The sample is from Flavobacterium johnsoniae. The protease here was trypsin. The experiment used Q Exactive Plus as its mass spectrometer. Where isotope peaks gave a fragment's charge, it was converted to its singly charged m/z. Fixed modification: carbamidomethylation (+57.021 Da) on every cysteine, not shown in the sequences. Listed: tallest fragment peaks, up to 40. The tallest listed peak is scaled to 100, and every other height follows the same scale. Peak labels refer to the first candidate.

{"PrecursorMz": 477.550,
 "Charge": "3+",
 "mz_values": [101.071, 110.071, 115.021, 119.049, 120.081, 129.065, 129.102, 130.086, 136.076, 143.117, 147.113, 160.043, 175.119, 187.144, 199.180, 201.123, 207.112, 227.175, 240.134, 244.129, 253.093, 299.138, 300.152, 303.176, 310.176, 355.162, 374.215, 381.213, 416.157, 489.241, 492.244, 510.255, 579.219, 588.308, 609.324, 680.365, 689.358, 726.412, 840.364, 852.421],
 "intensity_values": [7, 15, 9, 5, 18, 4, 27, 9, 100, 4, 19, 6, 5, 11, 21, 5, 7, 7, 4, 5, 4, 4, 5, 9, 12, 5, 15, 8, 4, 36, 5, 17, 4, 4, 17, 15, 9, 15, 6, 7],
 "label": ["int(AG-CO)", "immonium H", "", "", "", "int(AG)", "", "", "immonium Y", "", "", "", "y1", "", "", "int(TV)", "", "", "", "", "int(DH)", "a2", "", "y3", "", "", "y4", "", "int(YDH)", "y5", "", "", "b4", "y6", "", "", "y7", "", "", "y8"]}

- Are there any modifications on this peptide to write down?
  None to report.

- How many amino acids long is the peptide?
  The peptide is 12 residues long.

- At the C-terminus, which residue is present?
  It is arginine (R).

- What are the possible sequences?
  YYDHYTVDAAGR (99%)

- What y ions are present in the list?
  y1, y3, y4, y5, y6, y7 and y8.